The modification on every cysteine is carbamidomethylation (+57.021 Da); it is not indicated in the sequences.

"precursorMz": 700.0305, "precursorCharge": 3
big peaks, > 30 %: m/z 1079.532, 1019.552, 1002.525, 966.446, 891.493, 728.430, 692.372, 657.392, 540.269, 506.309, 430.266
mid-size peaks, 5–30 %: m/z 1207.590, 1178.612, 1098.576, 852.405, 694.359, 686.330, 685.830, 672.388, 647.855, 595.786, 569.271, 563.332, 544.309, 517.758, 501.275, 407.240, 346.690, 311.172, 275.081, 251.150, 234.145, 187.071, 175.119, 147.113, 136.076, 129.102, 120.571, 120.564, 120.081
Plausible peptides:
1. HLGVVGECNIQYALNPVSK [99%]
Formula: C92H148N26O28S
Calculated monoisotopic mass: 2097.0677 Da
Error: +0.9 ppm
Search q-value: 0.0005
Peak identities: y1+ (147.113); y2+ (234.145); y4+ (430.266); y5+ (544.309); y6+ (657.392); y7+ (728.430); y8+ (891.493); y9+ (1019.552); b2+ (251.150); b4+ (407.240); b5+ (506.309); b6+ (563.332); b7+ (692.372); b7++ (346.690); b8+ (852.405); b9+ (966.446); b10+ (1079.532); b10++ (540.269); b11+ (1207.590); b12++ (685.830); y1-H2O+ (129.102); y9-NH3+ (1002.525); y9-H2O++ (501.275); b11-NH3++ (595.786); prec-NH3+++ (694.359); internal GE (187.071); internal CN (275.081); internal NPV (311.172); imm(Y) (136.076); b12++ isotope (686.330)

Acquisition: Protein digestion was performed with trypsin. Mass spectrometer: Orbitrap Ascend.